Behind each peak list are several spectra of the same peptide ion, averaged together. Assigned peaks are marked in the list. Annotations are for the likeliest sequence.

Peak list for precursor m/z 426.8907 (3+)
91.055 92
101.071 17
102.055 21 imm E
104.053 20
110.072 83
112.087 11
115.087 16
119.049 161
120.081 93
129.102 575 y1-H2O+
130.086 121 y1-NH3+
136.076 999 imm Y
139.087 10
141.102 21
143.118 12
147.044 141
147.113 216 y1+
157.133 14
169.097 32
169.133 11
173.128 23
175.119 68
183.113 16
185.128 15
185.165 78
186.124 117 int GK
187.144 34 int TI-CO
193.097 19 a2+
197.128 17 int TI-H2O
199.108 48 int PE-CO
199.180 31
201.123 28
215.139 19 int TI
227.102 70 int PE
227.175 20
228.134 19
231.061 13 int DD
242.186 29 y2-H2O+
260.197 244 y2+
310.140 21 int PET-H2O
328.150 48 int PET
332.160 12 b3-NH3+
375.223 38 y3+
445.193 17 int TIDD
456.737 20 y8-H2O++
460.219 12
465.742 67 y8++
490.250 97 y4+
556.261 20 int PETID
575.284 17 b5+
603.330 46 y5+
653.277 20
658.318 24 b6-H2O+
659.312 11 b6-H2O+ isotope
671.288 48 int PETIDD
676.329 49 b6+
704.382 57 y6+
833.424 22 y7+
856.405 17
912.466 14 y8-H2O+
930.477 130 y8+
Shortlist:
1) YGKPETIDDLK (prob. 0.99)
Modified residues: none
Theoretical neutral mass: 1277.6503 Da
Intensity explained: 75%
Backbone bonds with an ion: 8 of 10
Protein: Uncharacterized HTH-type transcriptional regulator YafC (yafC, P30864)
Organism: Escherichia coli

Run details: The analysed material came from Escherichia coli. Note that fragmentation was by HCD.